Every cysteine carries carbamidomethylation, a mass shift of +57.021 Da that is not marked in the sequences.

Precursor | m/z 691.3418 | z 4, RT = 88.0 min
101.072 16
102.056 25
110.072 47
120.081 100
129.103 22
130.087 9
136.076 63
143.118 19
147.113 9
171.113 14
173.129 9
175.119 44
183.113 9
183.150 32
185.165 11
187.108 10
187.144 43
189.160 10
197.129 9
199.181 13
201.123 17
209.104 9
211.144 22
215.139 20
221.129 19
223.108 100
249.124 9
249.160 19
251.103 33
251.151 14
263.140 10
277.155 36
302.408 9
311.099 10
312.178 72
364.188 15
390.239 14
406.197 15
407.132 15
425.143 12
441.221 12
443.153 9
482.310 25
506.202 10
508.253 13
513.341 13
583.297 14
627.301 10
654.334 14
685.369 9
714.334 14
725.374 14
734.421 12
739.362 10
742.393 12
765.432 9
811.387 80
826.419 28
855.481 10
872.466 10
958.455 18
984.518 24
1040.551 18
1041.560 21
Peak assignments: y1 175.119, y2 312.178, y3 441.221, y4 627.301, y5 714.334, y6 811.387, y6(2+) 406.197, y7 958.455, b2 251.103, b3 364.188, b6 685.369, b7 742.393, b8 855.481, b9 984.518, a2 223.108, internal-GL-28 143.118, internal-GL 171.113, internal-PL-28 183.150, internal-LT-28 187.144, internal-LT-18 197.129, internal-HA 209.104, internal-PL 211.144, internal-LT 215.139, internal-TF-28 221.129, internal-TF 249.124, internal-YL-28 249.160, internal-IH 251.151, internal-YL 277.155, internal-YLI 390.239, immonium E 102.056, immonium H 110.072, immonium F 120.081, immonium Y 136.076
Candidate: SYLIHAGLEPLTFTNM[+15.9949]FPSWEHR (secure)
PTMs: oxidation on M16 | Formula: C128H184N32O35S | Share of listed intensity explained: 70% | Backbone bonds with an ion: 13 of 22 | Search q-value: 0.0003 | Source protein: Supervillin (SVIL, O95425) | Protein positions: 2103-2125 | Organism: Homo sapiens

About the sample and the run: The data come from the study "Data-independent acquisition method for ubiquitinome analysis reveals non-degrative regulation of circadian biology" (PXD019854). The sample originates from Homo sapiens. Sample details: strain: U2OS; material: cells; treatment: MG132 (proteasome inhibitor); dose: 10 µM; time: 4 h; medium: DMEM with 10% fetal bovine serum; extract: diGly (K-ε-GG) antibody enrichment; fraction: pool P2. Digestion enzyme: trypsin. The instrument was Q Exactive, and the fragmentation method was HCD.